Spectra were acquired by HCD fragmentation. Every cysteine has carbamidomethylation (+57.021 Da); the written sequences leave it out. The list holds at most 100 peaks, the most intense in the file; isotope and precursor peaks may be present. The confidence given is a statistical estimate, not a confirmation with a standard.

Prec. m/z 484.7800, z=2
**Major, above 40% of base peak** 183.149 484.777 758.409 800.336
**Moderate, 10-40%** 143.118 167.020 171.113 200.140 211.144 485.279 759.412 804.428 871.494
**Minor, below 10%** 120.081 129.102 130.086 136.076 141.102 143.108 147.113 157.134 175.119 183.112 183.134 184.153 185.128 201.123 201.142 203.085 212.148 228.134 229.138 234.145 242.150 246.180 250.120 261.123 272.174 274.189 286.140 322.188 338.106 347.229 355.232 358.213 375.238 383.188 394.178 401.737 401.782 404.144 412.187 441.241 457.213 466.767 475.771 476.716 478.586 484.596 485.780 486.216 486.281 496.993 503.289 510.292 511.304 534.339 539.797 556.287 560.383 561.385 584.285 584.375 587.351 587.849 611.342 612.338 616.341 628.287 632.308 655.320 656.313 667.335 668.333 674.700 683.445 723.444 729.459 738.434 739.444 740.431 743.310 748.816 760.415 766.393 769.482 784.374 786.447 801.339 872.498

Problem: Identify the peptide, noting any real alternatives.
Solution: PIFTYLSK (probable)

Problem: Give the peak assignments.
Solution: 120.081: immonium F; 129.102: y1-H2O; 130.086: y1-NH3; 136.076: immonium Y; 147.113: y1; 183.112: internal LS-H2O; 183.149: a2; 184.153: a2 isotope; 201.123: internal LS; 211.144: b2; 212.148: b2 isotope; 234.145: y2; 347.229: y3; 358.213: b3; 394.178: internal FTY-H2O; 412.187: internal FTY; 475.771: prec-H2O 2+; 484.777: prec 2+; 485.279: prec 2+ isotope; 485.780: prec 2+ 2nd isotope; 486.281: prec 2+ 3rd isotope; 510.292: y4; 611.342: y5; 758.409: y6; 759.412: y6 isotope; 760.415: y6 2nd isotope; 804.428: b7-H2O; 871.494: y7; 872.498: y7 isotope

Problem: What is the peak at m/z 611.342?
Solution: The ion observed at m/z 611.342 is y5. It represents the last 5 residues (TYLSK), charge 1+.